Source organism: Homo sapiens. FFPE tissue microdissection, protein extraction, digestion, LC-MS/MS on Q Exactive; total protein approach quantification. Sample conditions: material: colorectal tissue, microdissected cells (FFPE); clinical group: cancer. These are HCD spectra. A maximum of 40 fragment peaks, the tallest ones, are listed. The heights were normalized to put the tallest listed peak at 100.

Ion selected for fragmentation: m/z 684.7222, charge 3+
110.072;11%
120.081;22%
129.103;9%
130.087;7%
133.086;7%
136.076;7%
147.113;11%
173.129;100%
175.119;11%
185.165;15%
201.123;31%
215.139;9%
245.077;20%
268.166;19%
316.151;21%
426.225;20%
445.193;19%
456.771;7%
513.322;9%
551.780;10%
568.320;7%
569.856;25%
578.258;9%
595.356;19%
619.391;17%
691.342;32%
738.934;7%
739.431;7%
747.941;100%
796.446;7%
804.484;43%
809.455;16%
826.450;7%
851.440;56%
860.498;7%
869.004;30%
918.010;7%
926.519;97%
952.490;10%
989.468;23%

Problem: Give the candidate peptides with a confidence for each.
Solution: SLDEIEQVILVGGATRVPR (confidence 0.99)

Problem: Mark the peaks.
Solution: 173.129 a2 | 175.119 y1 | 201.123 b2 | 245.077 internal DE | 316.151 b3 | 445.193 b4 | 456.771 y9++ | 569.856 y11++ | 619.391 y12++ | 738.934 y14-H2O++ | 739.431 y14-H2O++ 13C | 747.941 y14++ | 796.446 y8-NH3 | 804.484 y15++ | 860.498 y16-NH3++ | 869.004 y16++ | 918.010 y17-NH3++ | 926.519 y17++

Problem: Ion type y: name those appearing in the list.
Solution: y1, y9, y11, y12, y14, y15, y16 and y17.